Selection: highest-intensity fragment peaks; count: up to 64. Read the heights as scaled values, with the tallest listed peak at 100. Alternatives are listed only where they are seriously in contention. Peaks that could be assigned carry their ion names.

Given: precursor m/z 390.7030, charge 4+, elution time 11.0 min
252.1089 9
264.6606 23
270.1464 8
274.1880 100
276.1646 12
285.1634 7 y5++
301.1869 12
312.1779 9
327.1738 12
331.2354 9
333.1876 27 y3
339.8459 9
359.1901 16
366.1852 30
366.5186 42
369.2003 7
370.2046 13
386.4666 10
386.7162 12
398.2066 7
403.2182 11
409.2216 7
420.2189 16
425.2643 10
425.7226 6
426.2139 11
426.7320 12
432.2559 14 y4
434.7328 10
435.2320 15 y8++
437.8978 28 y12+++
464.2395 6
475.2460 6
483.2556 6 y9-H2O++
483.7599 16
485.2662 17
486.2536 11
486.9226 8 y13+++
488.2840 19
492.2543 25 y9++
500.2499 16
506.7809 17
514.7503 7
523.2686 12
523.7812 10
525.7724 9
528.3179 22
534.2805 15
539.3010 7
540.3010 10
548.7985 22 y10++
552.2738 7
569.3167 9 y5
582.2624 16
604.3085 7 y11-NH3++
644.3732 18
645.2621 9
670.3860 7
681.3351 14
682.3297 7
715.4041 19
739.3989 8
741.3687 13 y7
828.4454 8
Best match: TFSQINKGDHVTGR - 0.99
Modified residues: none
Molecular formula: C66H106N22O22
Monoisotopic mass: 1558.7852 Da
Share of listed intensity explained: 20%
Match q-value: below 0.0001
Protein: Uncharacterized protein (MXAN_2112, Q1DAI4)
Position in protein: 552-565
Organism: Myxococcus xanthus
Measured neutral mass: 1558.783 Da
Likely also present: TTNHAGVVDVR, charge 3, m/z 390.21; its peaks: y2 274.19, y4 488.28, b6 582.26, y6 644.37, b7 681.34

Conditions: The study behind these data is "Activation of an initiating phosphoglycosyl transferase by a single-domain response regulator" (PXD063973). Sample source (organism): Myxococcus xanthus DK 1622. Protein cleavage by trypsin. How were the spectra acquired? On Orbitrap Exploris 480, using HCD.